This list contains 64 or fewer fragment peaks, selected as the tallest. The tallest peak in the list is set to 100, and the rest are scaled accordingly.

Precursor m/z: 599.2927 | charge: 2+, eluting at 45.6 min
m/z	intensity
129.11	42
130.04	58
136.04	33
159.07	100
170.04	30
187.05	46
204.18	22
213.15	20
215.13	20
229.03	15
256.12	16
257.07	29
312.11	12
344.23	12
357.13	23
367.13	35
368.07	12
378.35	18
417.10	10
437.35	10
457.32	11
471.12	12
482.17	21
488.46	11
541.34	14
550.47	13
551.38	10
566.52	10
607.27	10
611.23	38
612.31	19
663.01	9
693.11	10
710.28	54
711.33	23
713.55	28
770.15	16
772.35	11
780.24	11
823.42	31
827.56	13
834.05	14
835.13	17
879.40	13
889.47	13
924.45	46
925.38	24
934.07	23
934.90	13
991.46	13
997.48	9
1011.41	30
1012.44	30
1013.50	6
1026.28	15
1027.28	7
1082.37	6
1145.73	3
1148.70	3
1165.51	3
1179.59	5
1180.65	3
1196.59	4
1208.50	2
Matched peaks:
129.11: y1-H2O
130.04: y1-NH3
136.04: Y immonium
187.05: y2-NH3
204.18: y2
256.12: b2-H2O
357.13: b3-H2O
367.13: y3
368.07: y3 isotope
482.17: y4
611.23: y5
612.31: y5 isotope
710.28: y6
711.33: y6 isotope
823.42: y7
924.45: y8
925.38: y8 isotope
1011.41: y9
Putative peptide: WSTLVEDYGK, 99%
PTMs: none
Calculated monoisotopic mass: 1196.5714 Da
Explained intensity: 46%
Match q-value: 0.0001

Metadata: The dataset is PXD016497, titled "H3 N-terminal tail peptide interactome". The biological material was derived from Xenopus laevis. Sample conditions: material: egg extract; extract: biotinylated H3.3 N-terminal tail peptide pull-down, streptavidin beads. Enzyme: trypsin. Run on Orbitrap Fusion, fragmented with HCD. Fragments were measured at unit resolution, so match them within 0.5 m/z.